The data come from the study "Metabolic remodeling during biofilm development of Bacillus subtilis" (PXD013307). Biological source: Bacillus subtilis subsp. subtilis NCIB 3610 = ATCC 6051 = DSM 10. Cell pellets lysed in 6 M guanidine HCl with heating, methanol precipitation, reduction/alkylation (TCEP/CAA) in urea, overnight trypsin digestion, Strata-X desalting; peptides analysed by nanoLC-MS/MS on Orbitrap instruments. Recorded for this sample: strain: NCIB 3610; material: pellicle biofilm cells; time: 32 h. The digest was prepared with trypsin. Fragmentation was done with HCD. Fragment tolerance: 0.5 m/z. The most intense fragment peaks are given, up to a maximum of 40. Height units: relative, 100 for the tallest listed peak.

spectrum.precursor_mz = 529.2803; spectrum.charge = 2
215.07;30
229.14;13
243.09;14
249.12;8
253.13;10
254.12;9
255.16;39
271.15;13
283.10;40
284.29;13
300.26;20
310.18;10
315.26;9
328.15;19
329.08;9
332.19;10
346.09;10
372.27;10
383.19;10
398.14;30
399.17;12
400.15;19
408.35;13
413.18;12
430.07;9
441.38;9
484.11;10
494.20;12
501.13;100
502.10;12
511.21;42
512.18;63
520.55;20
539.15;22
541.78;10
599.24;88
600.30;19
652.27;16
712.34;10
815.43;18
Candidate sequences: {"ESELPGIGQK": "90%"}
Mods: none
Molecular formula: C45H76N12O17
Calculated mass: 1056.5451 Da
Mass error: +0.9 ppm
From protein: Uncharacterized protein YrvC (yrvC, O32046)
Order not shown by the fragments: E1-E3, P5-I7, G8-K10
Assigned peaks: 332.19 = y3, 599.24 = y6, 300.26 = y6++, 712.34 = y7, 346.09 = b3, 315.26 = y3-NH3, 328.15 = b3-H2O, 520.55 = precursor-H2O++, 600.30 = y6 iso1